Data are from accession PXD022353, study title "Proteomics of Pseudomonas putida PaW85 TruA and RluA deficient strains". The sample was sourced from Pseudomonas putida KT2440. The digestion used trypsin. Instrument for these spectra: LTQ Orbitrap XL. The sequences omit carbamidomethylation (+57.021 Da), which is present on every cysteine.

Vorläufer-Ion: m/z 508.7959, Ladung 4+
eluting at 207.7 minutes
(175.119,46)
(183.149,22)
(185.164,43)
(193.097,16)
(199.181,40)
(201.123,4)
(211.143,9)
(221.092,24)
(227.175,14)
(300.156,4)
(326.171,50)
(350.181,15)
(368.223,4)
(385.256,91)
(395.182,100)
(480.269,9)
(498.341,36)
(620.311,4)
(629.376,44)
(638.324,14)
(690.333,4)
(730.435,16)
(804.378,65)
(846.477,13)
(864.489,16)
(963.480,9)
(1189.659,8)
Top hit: LLVGGHTSVPLDLTMIPLR
Match probability: 0.90
Modified residues: none; Calculated monoisotopic mass: 2031.1551 Da; Intensity explained: 56%; From protein: Chromosome partitioning protein ParA (PP_0693, Q88Q05); Residues: 154-172; Species: Pseudomonas putida; Residues the ladder does not order: V3-V9, P10-D12, P17-L18
Labelled peaks:
385.26,y3
326.17,internal-PLD
175.12,y1
629.38,y5
199.18,a2
498.34,y4
183.15,internal-PL-CO
864.49,b9
730.44,y6
227.18,b2
846.48,b9-H2O
211.14,internal-PL
1189.66,b12